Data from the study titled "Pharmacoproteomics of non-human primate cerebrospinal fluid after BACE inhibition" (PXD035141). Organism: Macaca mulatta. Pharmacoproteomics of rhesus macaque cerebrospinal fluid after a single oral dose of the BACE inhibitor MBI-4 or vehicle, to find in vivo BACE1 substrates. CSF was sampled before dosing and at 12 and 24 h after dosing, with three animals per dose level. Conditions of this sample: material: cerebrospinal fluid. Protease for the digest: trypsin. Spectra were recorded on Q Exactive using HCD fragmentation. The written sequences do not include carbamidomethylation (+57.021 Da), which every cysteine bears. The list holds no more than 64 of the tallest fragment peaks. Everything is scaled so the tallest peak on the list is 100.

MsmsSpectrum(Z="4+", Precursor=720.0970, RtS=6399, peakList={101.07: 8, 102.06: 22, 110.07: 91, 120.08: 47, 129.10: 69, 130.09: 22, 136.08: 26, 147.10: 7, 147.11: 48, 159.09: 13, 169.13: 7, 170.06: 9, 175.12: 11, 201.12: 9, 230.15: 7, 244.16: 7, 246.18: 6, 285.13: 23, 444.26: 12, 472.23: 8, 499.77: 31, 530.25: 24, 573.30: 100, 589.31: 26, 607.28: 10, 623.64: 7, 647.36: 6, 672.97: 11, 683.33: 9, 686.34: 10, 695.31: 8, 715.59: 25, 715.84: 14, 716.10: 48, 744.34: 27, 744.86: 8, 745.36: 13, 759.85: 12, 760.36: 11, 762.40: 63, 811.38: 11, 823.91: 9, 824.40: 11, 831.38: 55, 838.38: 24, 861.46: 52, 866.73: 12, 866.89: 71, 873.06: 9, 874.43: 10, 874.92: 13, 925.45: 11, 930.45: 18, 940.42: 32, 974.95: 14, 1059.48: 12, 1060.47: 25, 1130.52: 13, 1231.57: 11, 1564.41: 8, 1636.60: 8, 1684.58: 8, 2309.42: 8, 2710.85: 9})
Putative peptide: WERPFDVEATKEEDFHVDQATTVK
Conf.: very high
Chemical formula: C128H189N33O43
Matched intensity: 75%
Fragment annotation: 147.11: y1; 246.18: y2; 647.36: y6; 762.40: y7; 861.46: y8; 499.77: y9(2+); 573.30: y10(2+); 759.85: y13(2+); 823.91: y14(2+); 874.43: y15(2+); 472.23: b3; 831.38: b6; 930.45: b7; 1059.48: b8; 530.25: b8(2+); 1130.52: b9; 1231.57: b10; 744.86: b12(2+); 866.89: b14(2+); 940.42: b15(2+); 672.97: b16(3+); 744.34: b18(3+); 129.10: y1-18; 130.09: y1-17; 745.36: y7-17; 686.34: y12-18(2+); 607.28: b10-18(2+); 715.59: parent-18(4+); 715.84: parent-17(4+); 201.12: TV internal; 230.15: TK internal; 285.13: FH internal; 101.07: Q immonium; 102.06: E immonium; 110.07: H immonium; 120.08: F immonium; 159.09: W immonium; 824.40: y14(2+) 13C